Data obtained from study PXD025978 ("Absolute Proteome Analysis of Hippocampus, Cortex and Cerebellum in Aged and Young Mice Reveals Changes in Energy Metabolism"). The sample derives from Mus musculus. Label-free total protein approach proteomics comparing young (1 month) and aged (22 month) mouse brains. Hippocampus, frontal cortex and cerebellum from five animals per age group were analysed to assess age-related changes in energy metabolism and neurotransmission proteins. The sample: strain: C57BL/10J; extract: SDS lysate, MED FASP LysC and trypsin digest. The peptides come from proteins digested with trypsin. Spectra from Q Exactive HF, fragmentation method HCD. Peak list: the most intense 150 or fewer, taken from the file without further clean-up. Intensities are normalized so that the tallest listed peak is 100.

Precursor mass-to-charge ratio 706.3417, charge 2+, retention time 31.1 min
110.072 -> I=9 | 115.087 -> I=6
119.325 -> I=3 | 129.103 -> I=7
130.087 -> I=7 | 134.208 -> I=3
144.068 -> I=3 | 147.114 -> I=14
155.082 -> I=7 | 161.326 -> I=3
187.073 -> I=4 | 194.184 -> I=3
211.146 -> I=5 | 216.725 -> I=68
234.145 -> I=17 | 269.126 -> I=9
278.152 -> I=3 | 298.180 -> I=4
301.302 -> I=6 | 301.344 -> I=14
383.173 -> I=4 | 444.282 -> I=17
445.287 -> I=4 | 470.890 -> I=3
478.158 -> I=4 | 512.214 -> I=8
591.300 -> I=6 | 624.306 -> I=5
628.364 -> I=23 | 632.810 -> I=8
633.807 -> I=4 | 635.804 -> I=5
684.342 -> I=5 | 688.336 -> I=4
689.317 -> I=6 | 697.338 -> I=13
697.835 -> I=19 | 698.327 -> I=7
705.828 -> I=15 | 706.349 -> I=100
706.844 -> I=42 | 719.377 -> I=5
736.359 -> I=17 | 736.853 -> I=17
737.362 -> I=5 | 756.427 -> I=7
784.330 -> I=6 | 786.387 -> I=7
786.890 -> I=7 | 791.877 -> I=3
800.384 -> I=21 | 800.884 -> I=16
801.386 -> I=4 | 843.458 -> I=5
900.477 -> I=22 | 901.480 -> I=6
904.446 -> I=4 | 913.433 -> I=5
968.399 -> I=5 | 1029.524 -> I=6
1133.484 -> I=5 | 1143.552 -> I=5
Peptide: PGNNEGSGAPSPLSK (0.99)
Modifications: none; Molecular formula: C58H94N18O23; Theoretical neutral mass: 1410.6739 Da; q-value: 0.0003; From protein: Clathrin coat assembly protein AP180 (Snap91, Q61548); Species: Mus musculus; Residues the ladder does not order: P1-G2, G8-A9, P10-S11, P12-L13
Labelled peaks:
y1-H2O+	129.103
y1-NH3+	130.087
y1+	147.114
b2+	155.082
EG internal	187.073
PL internal	211.146
y2+	234.145
b3+	269.126
SPL internal	298.180
b4+	383.173
y4+	444.282
y4+ iso1	445.287
b5+	512.214
y6+	628.364
p-H2O++	697.338
p-NH3++	697.835
p++	706.349
y8+	756.427
b9+	784.330
y9+	843.458
y10+	900.477
y10+ iso1	901.480
b11+	968.399
y11+	1029.524
y12+	1143.552